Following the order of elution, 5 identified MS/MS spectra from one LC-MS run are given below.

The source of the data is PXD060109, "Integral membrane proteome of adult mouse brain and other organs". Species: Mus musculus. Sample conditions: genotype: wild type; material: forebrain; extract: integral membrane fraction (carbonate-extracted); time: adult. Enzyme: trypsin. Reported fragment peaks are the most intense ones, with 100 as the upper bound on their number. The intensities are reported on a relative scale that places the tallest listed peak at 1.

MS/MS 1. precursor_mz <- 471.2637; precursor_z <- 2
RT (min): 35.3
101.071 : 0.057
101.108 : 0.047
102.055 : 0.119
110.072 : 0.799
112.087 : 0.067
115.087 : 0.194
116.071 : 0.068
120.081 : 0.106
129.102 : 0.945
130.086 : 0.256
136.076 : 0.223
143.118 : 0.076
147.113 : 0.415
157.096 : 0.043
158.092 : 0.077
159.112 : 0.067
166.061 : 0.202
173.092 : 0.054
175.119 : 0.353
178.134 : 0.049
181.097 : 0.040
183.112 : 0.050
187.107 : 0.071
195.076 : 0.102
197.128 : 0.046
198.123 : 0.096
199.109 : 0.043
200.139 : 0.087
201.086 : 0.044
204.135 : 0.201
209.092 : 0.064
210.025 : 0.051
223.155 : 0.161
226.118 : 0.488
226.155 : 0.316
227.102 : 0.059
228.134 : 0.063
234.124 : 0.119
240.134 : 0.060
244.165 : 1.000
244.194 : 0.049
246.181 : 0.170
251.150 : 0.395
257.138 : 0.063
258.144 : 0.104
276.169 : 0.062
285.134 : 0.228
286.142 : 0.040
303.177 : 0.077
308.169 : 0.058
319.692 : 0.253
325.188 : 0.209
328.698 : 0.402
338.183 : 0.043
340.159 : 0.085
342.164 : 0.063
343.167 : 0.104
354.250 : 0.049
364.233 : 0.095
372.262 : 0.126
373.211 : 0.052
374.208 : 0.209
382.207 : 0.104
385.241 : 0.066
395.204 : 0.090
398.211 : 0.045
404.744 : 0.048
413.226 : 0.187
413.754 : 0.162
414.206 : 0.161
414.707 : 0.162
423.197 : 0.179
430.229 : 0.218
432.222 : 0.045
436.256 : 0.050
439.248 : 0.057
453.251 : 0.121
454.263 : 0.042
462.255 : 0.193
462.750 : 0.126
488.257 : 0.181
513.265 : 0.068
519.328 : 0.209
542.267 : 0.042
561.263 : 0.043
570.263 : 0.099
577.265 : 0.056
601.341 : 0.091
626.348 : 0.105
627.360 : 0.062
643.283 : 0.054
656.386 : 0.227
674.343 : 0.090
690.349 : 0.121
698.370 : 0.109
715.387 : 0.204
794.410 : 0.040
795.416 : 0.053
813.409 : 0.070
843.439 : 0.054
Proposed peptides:
#1 DGIHFKPK, 99%
Modified residues: none | Calculated monoisotopic mass: 940.5131 Da | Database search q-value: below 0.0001 | Order not fixed by the main ion series: none
Peak assignments: y2 at 244.165; y1-H2O at 129.102; immonium H at 110.072; y1 at 147.113; y5(2+) at 328.698; y2-H2O at 226.155; y1-NH3 at 130.086; y5 at 656.386; y4 at 519.328; p-H2O(2+) at 462.255; internal HFK at 413.226; b4 at 423.197; y7(2+) at 413.754; p-NH3(2+) at 462.750; y3 at 372.262; b6 at 698.370; immonium F at 120.081; a3 at 258.144; b5 at 570.263; a4 at 395.204; y6(2+) at 385.241; internal GIH at 308.169; b7 at 795.416; y3-H2O at 354.250; immonium K at 101.108; b7(2+) at 398.211; b3 at 286.142

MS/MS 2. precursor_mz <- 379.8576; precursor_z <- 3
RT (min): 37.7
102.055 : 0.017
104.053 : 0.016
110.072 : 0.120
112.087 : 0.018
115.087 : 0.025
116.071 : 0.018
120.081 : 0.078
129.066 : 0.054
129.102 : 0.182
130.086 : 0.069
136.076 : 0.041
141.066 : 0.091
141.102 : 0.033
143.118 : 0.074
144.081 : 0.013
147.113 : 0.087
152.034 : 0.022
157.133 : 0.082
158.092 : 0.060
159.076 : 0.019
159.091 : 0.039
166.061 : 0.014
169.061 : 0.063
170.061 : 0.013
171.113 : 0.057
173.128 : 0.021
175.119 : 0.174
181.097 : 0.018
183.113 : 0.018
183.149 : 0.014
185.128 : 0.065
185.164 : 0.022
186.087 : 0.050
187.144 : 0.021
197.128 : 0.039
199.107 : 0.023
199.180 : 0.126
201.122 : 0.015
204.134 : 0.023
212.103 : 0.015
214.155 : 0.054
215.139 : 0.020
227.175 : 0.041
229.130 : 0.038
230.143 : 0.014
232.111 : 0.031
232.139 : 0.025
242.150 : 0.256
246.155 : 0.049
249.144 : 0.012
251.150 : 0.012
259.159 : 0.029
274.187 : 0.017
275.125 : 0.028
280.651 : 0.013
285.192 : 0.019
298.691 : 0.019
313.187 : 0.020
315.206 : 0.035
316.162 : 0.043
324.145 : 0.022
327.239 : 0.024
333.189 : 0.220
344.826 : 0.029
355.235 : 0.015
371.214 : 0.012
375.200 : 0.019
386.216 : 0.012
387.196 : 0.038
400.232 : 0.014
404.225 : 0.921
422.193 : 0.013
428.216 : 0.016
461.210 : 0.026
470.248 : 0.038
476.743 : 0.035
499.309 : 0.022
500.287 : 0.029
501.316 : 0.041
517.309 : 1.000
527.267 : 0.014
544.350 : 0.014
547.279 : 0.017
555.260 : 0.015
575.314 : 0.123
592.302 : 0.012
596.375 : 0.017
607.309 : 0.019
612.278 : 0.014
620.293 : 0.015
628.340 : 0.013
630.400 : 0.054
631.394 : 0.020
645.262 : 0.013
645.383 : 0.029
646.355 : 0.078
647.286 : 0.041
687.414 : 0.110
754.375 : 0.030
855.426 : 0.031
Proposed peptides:
#1 ANPTFHHWK, 99%
Modified residues: none | Calculated monoisotopic mass: 1136.5516 Da | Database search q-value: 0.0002 | Order not fixed by the main ion series: A1-N2
Peak assignments: y2 at 333.189; y1-H2O at 129.102; immonium H at 110.072; y1 at 147.113; immonium F at 120.081; y1-NH3 at 130.086; b2-NH3 at 169.061; a2 at 158.092; b2 at 186.087; y2-NH3 at 316.162; immonium W at 159.091; y3 at 470.248; y7(2+) at 476.743; y6 at 855.426; y5 at 754.375; y4 at 607.309; y6(2+) at 428.216

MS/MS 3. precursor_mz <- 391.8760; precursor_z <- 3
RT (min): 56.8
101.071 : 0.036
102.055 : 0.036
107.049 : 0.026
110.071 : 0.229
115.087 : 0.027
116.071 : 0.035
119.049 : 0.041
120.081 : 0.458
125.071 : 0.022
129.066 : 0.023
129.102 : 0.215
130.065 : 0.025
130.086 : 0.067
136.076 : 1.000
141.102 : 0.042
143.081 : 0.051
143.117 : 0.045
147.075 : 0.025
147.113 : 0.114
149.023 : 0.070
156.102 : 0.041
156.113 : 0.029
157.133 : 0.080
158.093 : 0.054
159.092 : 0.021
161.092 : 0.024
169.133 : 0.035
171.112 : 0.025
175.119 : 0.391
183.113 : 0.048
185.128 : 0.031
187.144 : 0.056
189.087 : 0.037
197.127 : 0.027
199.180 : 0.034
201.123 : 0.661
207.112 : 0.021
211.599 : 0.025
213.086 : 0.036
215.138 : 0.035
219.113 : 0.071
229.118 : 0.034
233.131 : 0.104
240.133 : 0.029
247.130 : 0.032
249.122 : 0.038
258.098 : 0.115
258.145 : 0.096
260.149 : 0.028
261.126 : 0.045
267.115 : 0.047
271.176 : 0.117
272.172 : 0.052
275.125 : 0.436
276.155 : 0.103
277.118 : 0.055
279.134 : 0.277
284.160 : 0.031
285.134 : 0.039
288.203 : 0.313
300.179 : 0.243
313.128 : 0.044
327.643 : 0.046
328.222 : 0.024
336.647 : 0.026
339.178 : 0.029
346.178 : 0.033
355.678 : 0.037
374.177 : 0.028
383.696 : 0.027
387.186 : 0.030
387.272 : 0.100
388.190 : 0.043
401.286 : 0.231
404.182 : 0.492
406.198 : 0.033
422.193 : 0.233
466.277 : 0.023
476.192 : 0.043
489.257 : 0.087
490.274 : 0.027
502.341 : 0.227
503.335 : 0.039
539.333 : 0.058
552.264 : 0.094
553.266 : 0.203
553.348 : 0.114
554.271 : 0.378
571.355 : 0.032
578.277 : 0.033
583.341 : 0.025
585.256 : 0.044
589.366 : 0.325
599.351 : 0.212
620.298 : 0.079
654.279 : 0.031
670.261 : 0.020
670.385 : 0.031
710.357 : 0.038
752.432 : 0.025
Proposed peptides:
#1 HHFYSTILR, 99%
Modified residues: none | Calculated monoisotopic mass: 1172.6091 Da | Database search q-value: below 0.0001 | Order not fixed by the main ion series: none
Peak assignments: immonium Y at 136.076; b3-H2O at 404.182; immonium F at 120.081; b2 at 275.125; y1 at 175.119; y5 at 589.366; y2 at 288.203; b3 at 422.193; y3 at 401.286; immonium H at 110.071; y2-NH3 at 271.176; internal TI-CO at 187.144; y1-NH3 at 158.093; b5-H2O(2+) at 327.643; b4 at 585.256; internal HF at 285.134; internal ST at 189.087; internal TI at 215.138; a2 at 247.130; y5-H2O at 571.355; b5-H2O at 654.279; internal TI-H2O at 197.127; b5(2+) at 336.647; y6 at 752.432; b3(2+) at 211.599; internal TIL at 328.222; internal ST-CO at 161.092

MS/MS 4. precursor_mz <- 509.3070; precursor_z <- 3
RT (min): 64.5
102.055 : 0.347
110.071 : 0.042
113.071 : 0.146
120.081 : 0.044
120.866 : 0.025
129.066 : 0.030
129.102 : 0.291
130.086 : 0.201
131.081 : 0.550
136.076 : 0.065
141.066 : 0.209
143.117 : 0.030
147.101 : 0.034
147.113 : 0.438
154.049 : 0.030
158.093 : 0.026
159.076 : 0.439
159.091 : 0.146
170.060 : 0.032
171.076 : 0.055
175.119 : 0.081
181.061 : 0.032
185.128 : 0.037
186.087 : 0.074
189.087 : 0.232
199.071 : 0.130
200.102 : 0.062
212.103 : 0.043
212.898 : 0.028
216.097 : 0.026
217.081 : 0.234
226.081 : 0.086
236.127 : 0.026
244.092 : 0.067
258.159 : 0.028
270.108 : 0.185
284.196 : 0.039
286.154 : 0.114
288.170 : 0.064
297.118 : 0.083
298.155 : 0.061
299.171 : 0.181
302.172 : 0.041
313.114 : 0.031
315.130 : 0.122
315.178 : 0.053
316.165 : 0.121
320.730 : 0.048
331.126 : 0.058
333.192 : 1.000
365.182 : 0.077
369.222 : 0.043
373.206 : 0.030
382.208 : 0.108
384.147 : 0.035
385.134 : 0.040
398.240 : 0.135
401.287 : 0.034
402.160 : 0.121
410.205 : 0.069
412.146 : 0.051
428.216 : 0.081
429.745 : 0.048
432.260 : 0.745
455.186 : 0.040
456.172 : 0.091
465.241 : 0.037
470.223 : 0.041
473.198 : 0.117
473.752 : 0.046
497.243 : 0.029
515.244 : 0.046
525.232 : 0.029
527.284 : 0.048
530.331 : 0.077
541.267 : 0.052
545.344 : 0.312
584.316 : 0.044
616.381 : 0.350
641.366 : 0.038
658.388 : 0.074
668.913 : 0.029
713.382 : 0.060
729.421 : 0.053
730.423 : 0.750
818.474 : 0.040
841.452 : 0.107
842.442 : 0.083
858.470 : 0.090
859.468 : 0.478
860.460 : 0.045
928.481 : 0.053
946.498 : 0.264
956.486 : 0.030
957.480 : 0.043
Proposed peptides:
#1 KKQIAVEAQEILR, 90%
Modified residues: none | Calculated monoisotopic mass: 1524.8988 Da | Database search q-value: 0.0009 | Order not fixed by the main ion series: Q3-V6
Peak assignments: immonium E at 102.055; b2(2+) at 129.102; y7 at 858.470; y1 at 175.119; y4 at 530.331; y5 at 658.388; y6 at 729.421; y5-NH3 at 641.366; y3 at 401.287; y1-NH3 at 158.093
Apparently also in the isolation window: ASENAIVWK (2+, m/z 509.27): y1 at 147.113; b2 at 159.076; y2 at 333.192; b4 at 402.160; y3 at 432.260; b5 at 473.198; y4 at 545.344; y5 at 616.381; y6 at 730.423; y7 at 859.468; y8 at 946.498

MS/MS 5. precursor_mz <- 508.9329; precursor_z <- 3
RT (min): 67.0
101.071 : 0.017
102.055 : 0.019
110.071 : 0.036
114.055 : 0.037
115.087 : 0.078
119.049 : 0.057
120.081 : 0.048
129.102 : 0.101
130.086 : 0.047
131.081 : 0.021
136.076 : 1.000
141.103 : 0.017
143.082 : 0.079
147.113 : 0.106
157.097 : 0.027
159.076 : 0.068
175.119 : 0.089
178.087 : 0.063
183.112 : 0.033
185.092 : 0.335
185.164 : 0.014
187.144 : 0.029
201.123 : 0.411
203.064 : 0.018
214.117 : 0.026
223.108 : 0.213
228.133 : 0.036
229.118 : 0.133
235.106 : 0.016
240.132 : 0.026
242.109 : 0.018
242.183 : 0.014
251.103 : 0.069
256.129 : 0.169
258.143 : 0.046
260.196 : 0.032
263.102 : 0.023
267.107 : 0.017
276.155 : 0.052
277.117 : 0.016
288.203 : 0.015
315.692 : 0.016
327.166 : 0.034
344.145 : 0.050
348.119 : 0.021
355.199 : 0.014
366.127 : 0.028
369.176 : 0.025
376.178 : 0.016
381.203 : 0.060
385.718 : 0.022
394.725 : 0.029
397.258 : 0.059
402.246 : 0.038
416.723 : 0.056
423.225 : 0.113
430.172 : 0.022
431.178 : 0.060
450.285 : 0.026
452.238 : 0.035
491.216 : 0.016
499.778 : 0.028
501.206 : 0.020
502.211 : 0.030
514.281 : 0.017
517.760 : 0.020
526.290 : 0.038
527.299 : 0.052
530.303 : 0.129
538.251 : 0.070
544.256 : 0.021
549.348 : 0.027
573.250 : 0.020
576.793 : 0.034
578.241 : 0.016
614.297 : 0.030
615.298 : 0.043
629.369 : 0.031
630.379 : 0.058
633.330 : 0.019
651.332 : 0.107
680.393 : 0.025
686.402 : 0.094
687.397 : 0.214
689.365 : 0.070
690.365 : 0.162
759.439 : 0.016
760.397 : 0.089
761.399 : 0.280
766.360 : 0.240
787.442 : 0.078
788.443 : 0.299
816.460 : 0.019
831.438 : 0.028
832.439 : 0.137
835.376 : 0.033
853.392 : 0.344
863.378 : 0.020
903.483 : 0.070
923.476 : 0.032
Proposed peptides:
#1 TGTLTQNEMVFKR, 90%
Modified residues: none | Calculated monoisotopic mass: 1523.7766 Da | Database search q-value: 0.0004 | Order not fixed by the main ion series: T1-G2, T5-Q6, N7-E8, F11-K12
Peak assignments: y1 at 175.119; b2 at 159.076; immonium F at 120.081; y9(2+) at 576.793; y7 at 923.476; y4 at 549.348; y3 at 450.285; y5 at 680.393; a2 at 131.081; y8-NH3(2+) at 517.760; immonium E at 102.055; y10(2+) at 633.330; b3-H2O at 242.109; immonium Q at 101.071; b4-H2O at 355.199
Apparently also in the isolation window: YSDLDFEK (2+, m/z 508.73): y1 at 147.113; b2 at 251.103; y2 at 276.155; b3 at 366.127; y3 at 423.225; y4 at 538.251; y5 at 651.332; y6 at 766.360; y7 at 853.392